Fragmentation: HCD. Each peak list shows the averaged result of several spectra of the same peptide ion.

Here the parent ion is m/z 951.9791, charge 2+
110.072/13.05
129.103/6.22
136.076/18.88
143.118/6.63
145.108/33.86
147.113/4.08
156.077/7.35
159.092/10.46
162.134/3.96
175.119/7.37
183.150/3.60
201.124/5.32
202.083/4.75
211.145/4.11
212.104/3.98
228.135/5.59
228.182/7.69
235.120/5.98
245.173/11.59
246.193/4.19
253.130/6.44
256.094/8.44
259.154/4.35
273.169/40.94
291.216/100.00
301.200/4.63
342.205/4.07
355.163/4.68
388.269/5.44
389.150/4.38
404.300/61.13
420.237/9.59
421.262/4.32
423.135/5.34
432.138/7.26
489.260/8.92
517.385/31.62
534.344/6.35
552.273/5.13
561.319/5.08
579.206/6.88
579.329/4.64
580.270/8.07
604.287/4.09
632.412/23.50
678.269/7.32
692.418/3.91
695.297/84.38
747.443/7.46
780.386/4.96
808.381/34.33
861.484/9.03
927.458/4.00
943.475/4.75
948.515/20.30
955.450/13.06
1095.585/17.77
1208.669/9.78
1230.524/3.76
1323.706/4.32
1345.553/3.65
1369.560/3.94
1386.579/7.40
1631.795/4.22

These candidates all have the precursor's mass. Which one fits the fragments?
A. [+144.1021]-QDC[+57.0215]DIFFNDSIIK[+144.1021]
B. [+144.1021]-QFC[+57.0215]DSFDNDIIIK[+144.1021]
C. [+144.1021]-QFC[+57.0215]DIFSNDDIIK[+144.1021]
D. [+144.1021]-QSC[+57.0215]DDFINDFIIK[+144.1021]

The answer is [+144.1021]-QFC[+57.0215]DIFSNDDIIK[+144.1021], option C.

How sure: 0.99
Peak labels: 145.108 (tag ion) | 202.083 (int(SN)) | 245.173 (a1) | 273.169 (b1) | 291.216 (y1) | 342.205 (int(DII)) | 389.150 (int(C[+57.0215]DI)) | 404.300 (y2) | 420.237 (b2) | 423.135 (int(FC[+57.0215]D)) | 432.138 (int(SNDD)) | 517.385 (y3) | 552.273 (a3) | 580.270 (b3) | 632.412 (y4) | 678.269 (b4-NH3) | 695.297 (b4) | 747.443 (y5) | 780.386 (a5) | 808.381 (b5) | 861.484 (y6) | 927.458 (a6) | 943.475 (precursor-NH3^2) | 948.515 (y7) | 955.450 (b6) | 1095.585 (y8) | 1208.669 (y9) | 1323.706 (y10) | 1369.560 (b10-NH3) | 1386.579 (b10)